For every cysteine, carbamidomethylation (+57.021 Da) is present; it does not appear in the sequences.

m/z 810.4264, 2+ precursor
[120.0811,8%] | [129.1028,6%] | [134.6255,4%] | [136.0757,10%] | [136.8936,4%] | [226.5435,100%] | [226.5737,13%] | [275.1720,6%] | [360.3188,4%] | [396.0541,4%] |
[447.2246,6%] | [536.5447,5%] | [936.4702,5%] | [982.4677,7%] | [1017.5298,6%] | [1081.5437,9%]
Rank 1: LAGPSLVQM[Oxidation]FIGDGAK
Confidence: 90%
Modifications: oxidation on M9; Elemental formula: C72H118N18O22S; Calculated mass: 1618.8389 Da; Error: -0.4 ppm; Share of listed intensity explained: 25%; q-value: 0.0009; Order not fixed by the main ion series: L1-L6, Q8-I11, G12-D13, G14-K16
Ion assignments: {"275.1720": "y3", "447.2246": "y5", "982.4677": "y9", "1081.5437": "y10", "129.1028": "y1-H2O", "1017.5298": "y10-CH4SO", "120.0811": "immonium F"}

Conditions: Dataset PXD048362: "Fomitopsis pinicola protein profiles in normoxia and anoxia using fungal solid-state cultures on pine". Species sampled: Fomitopsis pinicola. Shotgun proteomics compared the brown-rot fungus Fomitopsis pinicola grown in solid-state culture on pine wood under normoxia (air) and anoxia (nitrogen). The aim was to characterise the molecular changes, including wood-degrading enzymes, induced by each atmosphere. Digestion protease: trypsin. For these measurements the instrument was Orbitrap Exploris 480.